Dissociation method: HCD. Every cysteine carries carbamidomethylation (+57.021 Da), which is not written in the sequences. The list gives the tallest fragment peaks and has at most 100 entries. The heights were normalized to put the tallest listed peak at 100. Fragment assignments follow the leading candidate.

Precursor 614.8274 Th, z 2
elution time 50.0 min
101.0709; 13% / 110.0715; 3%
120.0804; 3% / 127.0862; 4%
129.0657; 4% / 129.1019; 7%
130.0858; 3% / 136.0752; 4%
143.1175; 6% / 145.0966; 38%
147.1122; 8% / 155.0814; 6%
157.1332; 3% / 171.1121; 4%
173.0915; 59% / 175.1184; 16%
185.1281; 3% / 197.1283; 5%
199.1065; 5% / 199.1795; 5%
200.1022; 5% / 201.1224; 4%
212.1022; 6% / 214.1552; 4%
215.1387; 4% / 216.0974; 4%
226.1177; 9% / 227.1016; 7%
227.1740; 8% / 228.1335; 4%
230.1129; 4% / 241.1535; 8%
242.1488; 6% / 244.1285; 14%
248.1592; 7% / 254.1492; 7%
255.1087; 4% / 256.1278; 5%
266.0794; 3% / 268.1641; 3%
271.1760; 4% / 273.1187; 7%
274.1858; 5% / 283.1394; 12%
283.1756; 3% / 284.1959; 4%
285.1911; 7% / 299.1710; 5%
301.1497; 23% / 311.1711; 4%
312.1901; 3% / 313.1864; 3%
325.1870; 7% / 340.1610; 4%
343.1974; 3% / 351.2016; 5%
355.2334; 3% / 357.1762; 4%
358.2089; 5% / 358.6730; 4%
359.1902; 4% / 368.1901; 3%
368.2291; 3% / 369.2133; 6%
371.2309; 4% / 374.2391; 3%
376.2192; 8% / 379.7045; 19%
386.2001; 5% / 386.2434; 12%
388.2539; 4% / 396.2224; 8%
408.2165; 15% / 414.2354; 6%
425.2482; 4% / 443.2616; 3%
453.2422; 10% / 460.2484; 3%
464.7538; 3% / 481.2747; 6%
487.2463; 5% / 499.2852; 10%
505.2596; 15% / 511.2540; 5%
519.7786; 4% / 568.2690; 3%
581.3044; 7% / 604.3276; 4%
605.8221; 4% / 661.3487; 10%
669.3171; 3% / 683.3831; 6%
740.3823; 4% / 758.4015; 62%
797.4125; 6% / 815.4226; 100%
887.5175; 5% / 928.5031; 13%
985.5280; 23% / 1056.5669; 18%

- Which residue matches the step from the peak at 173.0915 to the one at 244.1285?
  The gap is 71.0370, which matches alanine (A), residue mass 71.0371.

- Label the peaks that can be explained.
  147.1122 y1 +K; 248.1592 y2 +T; 376.2192 y3 +Q; 505.2596 y4 +E; 604.3276 y5 +V; 661.3487 y6 +G; 758.4015 y7 +P; 379.7045 y7++; 815.4226 y8 +G; 408.2165 y8++; 928.5031 y9 +L; 464.7538 y9++; 985.5280 y10 +G; 1056.5669 y11 +A; 173.0915 b2 +TA; 244.1285 b3 +A; 301.1497 b4 +G; 414.2354 b5 +L; 129.1019 y1-H2O; 130.0858 y1-NH3; 358.2089 y3-H2O; 359.1902 y3-NH3; 487.2463 y4-H2O; 797.4125 y8-H2O; 519.7786 y11-H2O++; 155.0814 b2-H2O; 226.1177 b3-H2O; 283.1394 b4-H2O; 396.2224 b5-H2O; 453.2422 b6-H2O; 145.0966 a2; 605.8221 prec-H2O++; 129.0657 AG internal; 143.1175 GL-CO internal; 171.1121 GL internal; 200.1022 AAG internal; 212.1022 GPG internal; 228.1335 GLG internal; 230.1129 QT internal; 242.1488 AGL internal; 254.1492 PGV internal; 268.1641 LGP internal; 299.1710 AGLG internal; 311.1711 GPGV internal; 313.1864 AAGL internal; 325.1870 GLGP internal; 357.1762 VEQ internal; 101.0709 Q immonium

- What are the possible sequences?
  TAAGLGPGVEQTK (very strong, 99%)

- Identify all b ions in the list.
  b2, b3, b4 and b5.